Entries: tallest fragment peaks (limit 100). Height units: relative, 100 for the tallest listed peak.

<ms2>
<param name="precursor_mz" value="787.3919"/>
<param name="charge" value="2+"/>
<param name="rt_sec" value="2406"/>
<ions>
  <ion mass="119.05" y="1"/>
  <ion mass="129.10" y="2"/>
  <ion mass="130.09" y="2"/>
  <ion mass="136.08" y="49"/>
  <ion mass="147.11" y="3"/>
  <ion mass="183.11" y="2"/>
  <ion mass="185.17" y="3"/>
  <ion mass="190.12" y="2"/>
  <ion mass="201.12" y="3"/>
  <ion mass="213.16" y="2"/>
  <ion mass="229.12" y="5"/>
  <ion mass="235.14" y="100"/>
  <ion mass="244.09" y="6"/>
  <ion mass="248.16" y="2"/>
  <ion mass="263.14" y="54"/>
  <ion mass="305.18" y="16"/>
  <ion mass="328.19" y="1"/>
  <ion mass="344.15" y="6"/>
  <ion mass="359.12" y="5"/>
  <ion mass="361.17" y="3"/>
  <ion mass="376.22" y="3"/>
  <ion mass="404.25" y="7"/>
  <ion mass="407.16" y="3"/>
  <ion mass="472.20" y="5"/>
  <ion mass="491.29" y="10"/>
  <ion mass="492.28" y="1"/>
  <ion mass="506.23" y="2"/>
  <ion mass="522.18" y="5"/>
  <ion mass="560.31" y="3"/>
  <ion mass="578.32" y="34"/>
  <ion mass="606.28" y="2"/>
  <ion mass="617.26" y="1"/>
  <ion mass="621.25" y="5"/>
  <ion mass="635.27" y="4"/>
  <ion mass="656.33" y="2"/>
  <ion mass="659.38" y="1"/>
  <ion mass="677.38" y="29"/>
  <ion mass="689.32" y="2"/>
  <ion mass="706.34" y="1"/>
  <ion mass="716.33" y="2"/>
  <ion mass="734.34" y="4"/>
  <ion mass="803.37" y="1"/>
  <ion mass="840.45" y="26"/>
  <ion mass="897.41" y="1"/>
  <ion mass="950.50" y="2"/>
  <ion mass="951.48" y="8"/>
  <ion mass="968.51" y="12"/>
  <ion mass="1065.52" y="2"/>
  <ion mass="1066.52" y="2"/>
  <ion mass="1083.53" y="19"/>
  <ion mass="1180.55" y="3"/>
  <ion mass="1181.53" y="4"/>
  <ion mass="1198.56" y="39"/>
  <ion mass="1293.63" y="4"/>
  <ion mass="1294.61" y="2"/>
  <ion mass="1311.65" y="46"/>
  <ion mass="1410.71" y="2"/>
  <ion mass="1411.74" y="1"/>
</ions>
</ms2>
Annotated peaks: 147.11 [y1+ +K], 248.16 [y2+ +T], 305.18 [y3+ +G], 404.25 [y4+ +V], 491.29 [y5+ +S], 578.32 [y6+ +S], 677.38 [y7+ +V], 840.45 [y8+ +Y], 968.51 [y9+ +Q], 1083.53 [y10+ +D], 1198.56 [y11+ +D], 1311.65 [y12+ +L], 656.33 [y12++], 1410.71 [y13+ +V], 263.14 [b2+ +YV], 376.22 [b3+ +L], 606.28 [b5+ +DD], 734.34 [b6+ +Q], 897.41 [b7+ +Y], 129.10 [y1-H2O+], 130.09 [y1-NH3+], 560.31 [y6-H2O+], 659.38 [y7-H2O+], 950.50 [y9-H2O+], 951.48 [y9-NH3+], 1065.52 [y10-H2O+], 1180.55 [y11-H2O+], 1181.53 [y11-NH3+], 1293.63 [y12-H2O+], 1294.61 [y12-NH3+], 716.33 [b6-H2O+], 235.14 [a2+], 706.34 [a6+], 185.17 [int. VL-CO], 201.12 [int. LD-CO], 213.16 [int. VL], 229.12 [int. LD], 244.09 [int. DQ], 328.19 [int. VLD], 344.15 [int. LDD], 359.12 [int. DDQ], 407.16 [int. DQY], 472.20 [int. LDDQ], 506.23 [int. DQYV], 522.18 [int. DDQY], 136.08 [immonium Y], 1066.52 [y10-H2O+ isotope]
Match: YVLDDQYVSSVGTK [0.99]
Calculated monoisotopic mass: 1572.7672 Da
Error: +1.3 ppm
Matched intensity: 96%
Bonds covered: 13 of 13
Protein's organism: Homo sapiens
Precursor neutral mass: 1572.769 Da

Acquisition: Taxon: Homo sapiens. Peptides were generated by digestion with trypsin. MS2 fragmentation method: HCD.